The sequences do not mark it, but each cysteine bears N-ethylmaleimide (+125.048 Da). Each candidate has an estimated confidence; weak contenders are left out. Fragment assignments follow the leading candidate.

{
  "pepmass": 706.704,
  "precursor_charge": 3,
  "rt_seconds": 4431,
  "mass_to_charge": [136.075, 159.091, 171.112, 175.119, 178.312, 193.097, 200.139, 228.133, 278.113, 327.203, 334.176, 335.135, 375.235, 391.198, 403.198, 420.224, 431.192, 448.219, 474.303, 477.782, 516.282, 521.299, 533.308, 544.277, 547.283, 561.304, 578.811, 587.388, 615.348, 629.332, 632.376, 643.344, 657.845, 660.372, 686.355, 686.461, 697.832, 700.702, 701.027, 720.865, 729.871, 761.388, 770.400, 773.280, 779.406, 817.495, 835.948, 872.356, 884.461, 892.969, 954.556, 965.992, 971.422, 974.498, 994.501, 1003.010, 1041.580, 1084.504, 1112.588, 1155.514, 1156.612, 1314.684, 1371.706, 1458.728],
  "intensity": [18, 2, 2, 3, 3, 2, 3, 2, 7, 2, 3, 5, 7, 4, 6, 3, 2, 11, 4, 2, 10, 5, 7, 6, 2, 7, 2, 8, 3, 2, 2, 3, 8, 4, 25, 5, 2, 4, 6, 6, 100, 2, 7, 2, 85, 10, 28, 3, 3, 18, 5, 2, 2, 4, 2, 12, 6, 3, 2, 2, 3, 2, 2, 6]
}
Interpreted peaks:
136.075 → imm(Y)
171.112 → b2
175.119 → y1
200.139 → NL-CO internal
228.133 → NL internal
278.113 → YN internal
327.203 → NLV internal
334.176 → b3
335.135 → GYN internal
375.235 → y3
391.198 → YNL internal
420.224 → a4
431.192 → b4-NH3
448.219 → b4
474.303 → y4
477.782 → y8++
521.299 → y9++
533.308 → a5
544.277 → b5-NH3
561.304 → b5
578.811 → y10++
587.388 → y5
629.332 → y11++
632.376 → a6
643.344 → b6-NH3
657.845 → y12++
660.372 → b6
686.355 → y13++
686.461 → y6
700.702 → precursor-H2O+++
701.027 → precursor-NH3+++
720.865 → y14-H2O++
729.871 → y14++
770.400 → y15-H2O++
779.406 → y15++
817.495 → y7
835.948 → y16++
884.461 → y17-NH3++
892.969 → y17++
954.556 → y8
965.992 → y18-NH3++
974.498 → y18++
994.501 → y19-NH3++
1003.010 → y19++
1041.580 → y9
1156.612 → y10
1314.684 → y12
1371.706 → y13
1458.728 → y14
Assignment: LGYNLVSGGTDSHMVLVSLR 99%
Elemental formula: C92H152N26O29S
Calculated monoisotopic mass: 2117.0939 Da
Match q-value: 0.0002
From protein: Serine hydroxymethyltransferase (B0I71DRAFT_93308, A0A1D8NIN3)
Taxon: Yarrowia lipolytica
Residues the ladder does not order: S18-L19

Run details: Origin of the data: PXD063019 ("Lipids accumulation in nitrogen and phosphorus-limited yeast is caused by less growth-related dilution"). Species in the dataset: Yarrowia lipolytica and Rhodotorula toruloides. Cleaved with trypsin. Tandem mass spectra were obtained by HCD.